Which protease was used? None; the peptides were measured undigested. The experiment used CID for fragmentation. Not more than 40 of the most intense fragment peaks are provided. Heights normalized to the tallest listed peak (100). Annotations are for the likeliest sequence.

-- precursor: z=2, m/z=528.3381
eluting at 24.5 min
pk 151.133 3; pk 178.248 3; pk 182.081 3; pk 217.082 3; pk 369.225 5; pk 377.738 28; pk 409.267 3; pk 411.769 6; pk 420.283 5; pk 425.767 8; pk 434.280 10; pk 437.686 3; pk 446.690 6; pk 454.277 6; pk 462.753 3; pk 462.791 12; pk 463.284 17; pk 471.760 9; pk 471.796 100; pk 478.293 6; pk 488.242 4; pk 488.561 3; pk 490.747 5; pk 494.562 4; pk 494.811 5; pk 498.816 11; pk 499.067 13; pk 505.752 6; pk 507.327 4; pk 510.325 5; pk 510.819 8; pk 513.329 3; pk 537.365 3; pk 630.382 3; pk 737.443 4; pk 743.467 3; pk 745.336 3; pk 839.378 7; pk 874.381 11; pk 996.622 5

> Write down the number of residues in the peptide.
Residues: 9.

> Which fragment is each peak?
377.74 -> b6(2+), 462.79 -> b8(2+), 434.28 -> b7(2+), 425.77 -> b7-NH3(2+), 454.28 -> b8-NH3(2+), 369.23 -> b6-NH3(2+), 737.44 -> b6-NH3, 630.38 -> y6, 743.47 -> y7, 537.37 -> b4-NH3, 409.27 -> b3-NH3

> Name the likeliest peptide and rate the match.
  RRLKAELGI [firm, 99%]

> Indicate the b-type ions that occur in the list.
b6, b7 and b8.

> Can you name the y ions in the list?
y6 and y7.